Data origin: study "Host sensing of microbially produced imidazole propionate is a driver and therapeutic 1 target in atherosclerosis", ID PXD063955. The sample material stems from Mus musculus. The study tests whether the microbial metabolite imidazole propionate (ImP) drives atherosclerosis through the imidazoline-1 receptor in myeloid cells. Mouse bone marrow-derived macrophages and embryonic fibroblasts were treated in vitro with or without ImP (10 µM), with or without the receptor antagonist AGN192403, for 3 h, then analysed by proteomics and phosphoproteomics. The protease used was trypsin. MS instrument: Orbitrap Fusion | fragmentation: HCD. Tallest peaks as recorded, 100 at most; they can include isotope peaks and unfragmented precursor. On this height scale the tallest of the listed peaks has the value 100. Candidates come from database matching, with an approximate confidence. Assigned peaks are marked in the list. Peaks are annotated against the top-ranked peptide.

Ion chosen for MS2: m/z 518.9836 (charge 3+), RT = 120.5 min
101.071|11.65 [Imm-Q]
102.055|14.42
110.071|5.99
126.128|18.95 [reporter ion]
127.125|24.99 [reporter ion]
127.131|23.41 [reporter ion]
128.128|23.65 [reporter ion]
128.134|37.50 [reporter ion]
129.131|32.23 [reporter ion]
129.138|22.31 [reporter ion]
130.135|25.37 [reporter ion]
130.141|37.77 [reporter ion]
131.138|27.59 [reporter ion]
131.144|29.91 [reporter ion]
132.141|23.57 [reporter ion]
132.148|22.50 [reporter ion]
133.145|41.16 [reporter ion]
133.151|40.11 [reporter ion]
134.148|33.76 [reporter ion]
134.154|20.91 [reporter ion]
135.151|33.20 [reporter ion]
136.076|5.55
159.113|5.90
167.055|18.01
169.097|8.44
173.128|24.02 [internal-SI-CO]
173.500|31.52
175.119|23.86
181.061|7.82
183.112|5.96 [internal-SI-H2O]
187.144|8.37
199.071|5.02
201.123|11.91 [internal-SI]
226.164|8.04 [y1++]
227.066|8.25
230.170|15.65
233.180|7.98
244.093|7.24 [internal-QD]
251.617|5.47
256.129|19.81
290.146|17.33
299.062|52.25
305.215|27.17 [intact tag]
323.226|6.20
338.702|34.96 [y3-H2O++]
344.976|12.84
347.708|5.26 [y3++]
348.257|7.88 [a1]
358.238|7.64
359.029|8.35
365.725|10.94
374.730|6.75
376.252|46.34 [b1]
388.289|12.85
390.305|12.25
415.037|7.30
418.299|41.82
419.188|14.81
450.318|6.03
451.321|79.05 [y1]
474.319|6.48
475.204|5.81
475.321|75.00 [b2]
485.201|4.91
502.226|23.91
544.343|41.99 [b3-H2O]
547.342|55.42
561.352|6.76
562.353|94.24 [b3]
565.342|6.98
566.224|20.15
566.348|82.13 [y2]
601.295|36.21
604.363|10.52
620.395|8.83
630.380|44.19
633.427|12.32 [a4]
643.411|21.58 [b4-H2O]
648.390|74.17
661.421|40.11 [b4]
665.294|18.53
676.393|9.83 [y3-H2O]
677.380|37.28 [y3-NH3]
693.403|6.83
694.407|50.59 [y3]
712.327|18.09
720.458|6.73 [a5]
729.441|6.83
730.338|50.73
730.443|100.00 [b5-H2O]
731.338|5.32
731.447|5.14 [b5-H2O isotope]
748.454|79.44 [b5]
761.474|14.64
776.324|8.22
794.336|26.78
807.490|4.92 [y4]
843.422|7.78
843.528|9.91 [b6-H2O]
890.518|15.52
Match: [TMTpro]-AVSVSIQDK[TMTpro] 99%
Modified residues: a TMTpro tag on the N-terminus and a TMTpro tag on K9; Molecular formula: C56[13C]14H121N13[15N]4O21; Intensity explained: 62%; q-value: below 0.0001; Organism: Mus musculus; Residues the ladder does not order: none